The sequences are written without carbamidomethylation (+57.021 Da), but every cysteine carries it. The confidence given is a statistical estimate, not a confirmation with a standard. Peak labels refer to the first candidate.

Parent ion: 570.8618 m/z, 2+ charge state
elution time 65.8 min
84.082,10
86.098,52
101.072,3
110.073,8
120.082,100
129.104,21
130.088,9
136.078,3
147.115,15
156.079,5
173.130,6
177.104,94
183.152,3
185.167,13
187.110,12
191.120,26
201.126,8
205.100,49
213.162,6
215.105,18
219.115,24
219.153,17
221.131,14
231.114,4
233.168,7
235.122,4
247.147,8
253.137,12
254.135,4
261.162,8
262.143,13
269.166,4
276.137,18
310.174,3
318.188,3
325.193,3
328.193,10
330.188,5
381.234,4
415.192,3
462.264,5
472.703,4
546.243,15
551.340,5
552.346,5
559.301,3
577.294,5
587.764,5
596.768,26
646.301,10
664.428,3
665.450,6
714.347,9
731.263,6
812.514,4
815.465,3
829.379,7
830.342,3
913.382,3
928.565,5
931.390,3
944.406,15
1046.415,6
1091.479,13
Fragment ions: nothing assigned
Matches: unidentified
Precursor neutral mass: 1139.709 Da

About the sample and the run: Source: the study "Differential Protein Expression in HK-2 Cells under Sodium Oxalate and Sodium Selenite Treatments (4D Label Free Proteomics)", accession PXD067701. The sample was obtained from Homo sapiens. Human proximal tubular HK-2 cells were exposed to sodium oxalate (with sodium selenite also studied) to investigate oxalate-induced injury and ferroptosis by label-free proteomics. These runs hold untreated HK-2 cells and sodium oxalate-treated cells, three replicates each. Experimental condition: strain: HK-2; material: cells; treatment: sodium oxalate. The digest was prepared with trypsin. Mass spectrometer Q Exactive, fragmentation HCD.